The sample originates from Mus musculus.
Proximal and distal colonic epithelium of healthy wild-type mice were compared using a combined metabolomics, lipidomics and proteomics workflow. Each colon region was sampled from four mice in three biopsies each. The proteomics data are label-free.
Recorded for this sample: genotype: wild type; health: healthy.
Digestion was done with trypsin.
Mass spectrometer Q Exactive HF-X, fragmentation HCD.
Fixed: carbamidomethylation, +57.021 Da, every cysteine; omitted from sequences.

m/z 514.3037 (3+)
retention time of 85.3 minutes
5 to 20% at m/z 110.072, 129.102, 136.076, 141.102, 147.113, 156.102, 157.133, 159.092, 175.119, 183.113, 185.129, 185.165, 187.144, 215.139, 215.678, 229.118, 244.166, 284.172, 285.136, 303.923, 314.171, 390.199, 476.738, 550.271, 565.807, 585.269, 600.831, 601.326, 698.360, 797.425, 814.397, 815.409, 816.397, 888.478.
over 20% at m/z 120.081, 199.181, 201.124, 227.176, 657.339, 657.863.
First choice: ILLAELEQLKGQ[Deamidated]GK
P(correct): 0.80
Neutral mass: 1539.889 Da
Peaks accounted for:
147.113,y1
390.199,y4
888.478,y8
565.807,y10(2+)
601.326,y11(2+)
657.863,y12(2+)
227.176,b2
129.102,y1-H2O
199.181,a2
314.171,internal-LAE